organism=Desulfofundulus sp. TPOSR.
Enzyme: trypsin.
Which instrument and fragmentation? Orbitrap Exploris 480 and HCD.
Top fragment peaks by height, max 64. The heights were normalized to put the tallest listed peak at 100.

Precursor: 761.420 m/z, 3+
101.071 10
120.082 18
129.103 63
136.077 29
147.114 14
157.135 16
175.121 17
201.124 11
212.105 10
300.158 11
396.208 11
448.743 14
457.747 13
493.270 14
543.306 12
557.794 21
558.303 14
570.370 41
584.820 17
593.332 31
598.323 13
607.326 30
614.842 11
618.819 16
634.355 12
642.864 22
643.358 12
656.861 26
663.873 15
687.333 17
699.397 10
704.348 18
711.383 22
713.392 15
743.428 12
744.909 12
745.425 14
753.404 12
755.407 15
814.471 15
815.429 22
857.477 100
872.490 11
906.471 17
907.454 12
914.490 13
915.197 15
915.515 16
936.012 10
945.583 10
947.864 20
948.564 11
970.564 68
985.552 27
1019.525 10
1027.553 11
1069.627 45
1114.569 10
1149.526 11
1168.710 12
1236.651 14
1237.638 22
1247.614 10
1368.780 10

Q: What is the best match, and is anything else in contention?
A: ERWTNKVAEVVLGTEPNIVK
Match probability: 90%

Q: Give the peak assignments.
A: y1 (147.114) | y5 (570.370) | y6 (699.397) | y8 (857.477) | y9 (970.564) | y10 (1069.627) | y11 (1168.710) | y13 (1368.780) | b5 (687.333) | b6 (815.429) | b7 (914.490) | b7(2+) (457.747) | b8(2+) (493.270) | b9 (1114.569) | b9(2+) (557.794) | b10(2+) (607.326) | b11(2+) (656.861) | b12(2+) (713.392) | y1-H2O (129.103) | b7-H2O(2+) (448.743) | b10-H2O(2+) (598.323) | p-H2O(3+) (755.407) | internal-PN (212.105) | internal-VAE (300.158)

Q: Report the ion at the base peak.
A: m/z 857.477 corresponds to y8, i.e. the last 8 residues (GTEPNIVK), charge 1+.

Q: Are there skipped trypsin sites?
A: Missed cleavage count: 2; located after R2 and K6.

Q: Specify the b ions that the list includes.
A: b5, b6, b7, b8, b9, b10, b11 and b12.

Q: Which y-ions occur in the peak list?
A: y1, y5, y6, y8, y9, y10, y11 and y13.